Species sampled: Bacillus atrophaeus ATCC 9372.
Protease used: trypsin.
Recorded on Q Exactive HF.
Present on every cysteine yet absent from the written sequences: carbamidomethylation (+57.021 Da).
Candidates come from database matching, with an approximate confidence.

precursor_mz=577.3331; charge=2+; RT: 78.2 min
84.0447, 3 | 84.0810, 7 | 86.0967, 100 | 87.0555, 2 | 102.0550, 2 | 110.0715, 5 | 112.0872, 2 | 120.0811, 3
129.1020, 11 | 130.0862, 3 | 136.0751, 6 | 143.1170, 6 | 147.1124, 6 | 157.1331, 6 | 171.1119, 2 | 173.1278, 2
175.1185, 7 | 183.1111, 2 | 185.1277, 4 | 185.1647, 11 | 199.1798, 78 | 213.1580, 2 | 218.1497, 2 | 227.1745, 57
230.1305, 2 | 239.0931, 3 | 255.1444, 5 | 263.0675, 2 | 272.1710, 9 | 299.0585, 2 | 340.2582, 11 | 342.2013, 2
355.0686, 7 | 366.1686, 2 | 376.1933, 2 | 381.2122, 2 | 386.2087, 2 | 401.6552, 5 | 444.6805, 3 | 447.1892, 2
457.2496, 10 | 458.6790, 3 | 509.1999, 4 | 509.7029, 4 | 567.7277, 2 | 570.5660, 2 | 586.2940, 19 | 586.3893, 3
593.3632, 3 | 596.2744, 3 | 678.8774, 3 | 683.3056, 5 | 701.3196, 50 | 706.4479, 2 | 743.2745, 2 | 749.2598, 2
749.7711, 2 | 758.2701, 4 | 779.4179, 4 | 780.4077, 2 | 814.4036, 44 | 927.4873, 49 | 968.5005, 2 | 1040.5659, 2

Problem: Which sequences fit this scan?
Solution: LIIIDEANPR (99%)

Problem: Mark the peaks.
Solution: 86.0967 is L/I immonium | 199.1798 is a2 | 227.1745 is b2 | 701.3196 is y6 | 927.4873 is y8 | 814.4036 is y7 | 586.2940 is y5 | 340.2582 is b3 | 457.2496 is y4 | 272.1710 is y2 | 175.1185 is y1 | 255.1444 is y2-NH3 | 683.3056 is y6-H2O | 84.0447 is E-H2O immonium | 1040.5659 is y9 | 87.0555 is N immonium | 112.0872 is R-NH3 immonium | 102.0550 is E immonium | 342.2013 is int IID